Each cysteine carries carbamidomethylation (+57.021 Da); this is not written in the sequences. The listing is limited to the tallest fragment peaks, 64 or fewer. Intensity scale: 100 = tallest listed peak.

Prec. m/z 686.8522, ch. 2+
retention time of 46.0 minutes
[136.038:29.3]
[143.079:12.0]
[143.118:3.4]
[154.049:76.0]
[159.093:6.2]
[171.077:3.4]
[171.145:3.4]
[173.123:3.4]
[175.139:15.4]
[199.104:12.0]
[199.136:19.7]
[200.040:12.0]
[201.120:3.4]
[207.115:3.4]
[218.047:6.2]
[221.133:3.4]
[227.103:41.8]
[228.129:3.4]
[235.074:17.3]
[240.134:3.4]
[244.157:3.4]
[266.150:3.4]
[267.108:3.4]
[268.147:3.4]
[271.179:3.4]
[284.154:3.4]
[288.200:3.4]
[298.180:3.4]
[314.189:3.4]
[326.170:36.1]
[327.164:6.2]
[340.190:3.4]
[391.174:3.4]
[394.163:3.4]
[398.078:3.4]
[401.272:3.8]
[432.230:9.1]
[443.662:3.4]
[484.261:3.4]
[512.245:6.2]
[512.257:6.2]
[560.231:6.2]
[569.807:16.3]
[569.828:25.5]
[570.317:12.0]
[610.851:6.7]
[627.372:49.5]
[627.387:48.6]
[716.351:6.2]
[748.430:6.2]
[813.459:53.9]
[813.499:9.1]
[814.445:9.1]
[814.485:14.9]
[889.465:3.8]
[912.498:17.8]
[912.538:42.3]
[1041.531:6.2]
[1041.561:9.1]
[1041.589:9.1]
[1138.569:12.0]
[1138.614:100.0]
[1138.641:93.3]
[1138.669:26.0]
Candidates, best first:
1. SM[+15.9949]PEVWPEIIR | 99%
Formula: C62H97N15O18S
Precursor error: +3.0 ppm
Bonds covered: 7 of 10
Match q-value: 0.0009
Neutral mass: 1371.690 Da
What each peak is: 159.09 -> Imm-W, 171.08 -> b2-CH4SO, 235.07 -> b2, 271.18 -> y2-NH3, 288.20 -> y2, 314.19 -> y5++, 326.17 -> int PEV, 401.27 -> y3, 512.25 -> int PEVW, 560.23 -> b5, 569.81 -> y9++, 570.32 -> y9++ M+1, 627.39 -> y5, 813.46 -> y6, 912.54 -> y7, 1041.56 -> y8, 1138.61 -> y9

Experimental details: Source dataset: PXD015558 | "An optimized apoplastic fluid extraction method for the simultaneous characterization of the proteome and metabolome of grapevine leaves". The sample under study is from Vitis vinifera. Apoplastic fluid from vacuum-infiltrated leaves; proteins precipitated with ammonium acetate in methanol, separated by 1D gel into two fractions, in-gel trypsin digestion; nanoLC425 Eksigent coupled to a TripleTOF 6600, search against NCBI Vitis vinifera. Conditions of this sample: material: leaf apoplastic fluid; extract: apoplastic proteins, methanol/ammonium acetate precipitated, in-gel trypsin digest. enzyme=trypsin. The instrument in this experiment was TripleTOF 6600.